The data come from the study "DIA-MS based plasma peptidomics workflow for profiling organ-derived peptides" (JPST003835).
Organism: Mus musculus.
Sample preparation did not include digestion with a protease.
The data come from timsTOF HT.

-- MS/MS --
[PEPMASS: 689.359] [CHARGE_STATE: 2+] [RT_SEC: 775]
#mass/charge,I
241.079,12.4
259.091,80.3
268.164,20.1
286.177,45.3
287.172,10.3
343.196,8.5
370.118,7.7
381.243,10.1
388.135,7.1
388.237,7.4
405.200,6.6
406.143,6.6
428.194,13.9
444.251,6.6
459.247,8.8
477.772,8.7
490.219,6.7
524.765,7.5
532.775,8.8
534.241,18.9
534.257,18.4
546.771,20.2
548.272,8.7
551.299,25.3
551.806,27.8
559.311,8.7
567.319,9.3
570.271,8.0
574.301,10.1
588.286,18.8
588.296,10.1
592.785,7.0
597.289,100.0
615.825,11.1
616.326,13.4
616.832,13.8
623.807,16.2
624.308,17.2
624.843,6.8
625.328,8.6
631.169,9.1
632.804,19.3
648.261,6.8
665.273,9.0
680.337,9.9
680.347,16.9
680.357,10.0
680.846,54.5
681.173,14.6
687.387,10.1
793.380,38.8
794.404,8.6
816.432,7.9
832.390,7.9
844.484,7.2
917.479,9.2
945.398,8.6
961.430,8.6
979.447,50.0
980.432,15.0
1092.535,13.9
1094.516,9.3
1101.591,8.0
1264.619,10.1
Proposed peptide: LATLGEKMKEEE
Chance of being right: 0.90
Modifications: none
Monoisotopic mass: 1376.6857 Da
Intensity explained: 71%
Protein match: Myosin light chain 1/3, skeletal muscle isoform (Myl1, P05977)
Location: 150-161
Marked peaks: y2-H2O at 259.091 | b3-H2O at 268.164 | b3 at 286.177 | internal ATLG at 343.196 | b4-H2O at 381.243 | y3-H2O at 388.135 | internal KMK at 388.237 | y3 at 406.143 | b9-H2O²⁺ at 477.772 | y8²⁺ at 490.219 | y4 at 534.241 | y9²⁺ at 546.771 | b10²⁺ at 551.299 | b10²⁺+i at 551.806 | b6-H2O at 567.319 | y10-H2O²⁺ at 588.286 | y10²⁺ at 597.289 | b11²⁺ at 615.825 | b11²⁺+i at 616.326 | b11²⁺+2i at 616.832 | y11-H2O²⁺ at 623.807 | y11-H2O²⁺+i at 624.308 | y11²⁺ at 632.804 | y5-NH3 at 648.261 | y5 at 665.273 | precursor-H2O²⁺ at 680.347 | precursor-NH3²⁺ at 680.846 | y6 at 793.380 | y8-H2O at 961.430 | y8 at 979.447 | y9 at 1092.535 | b10 at 1101.591 | y11 at 1264.619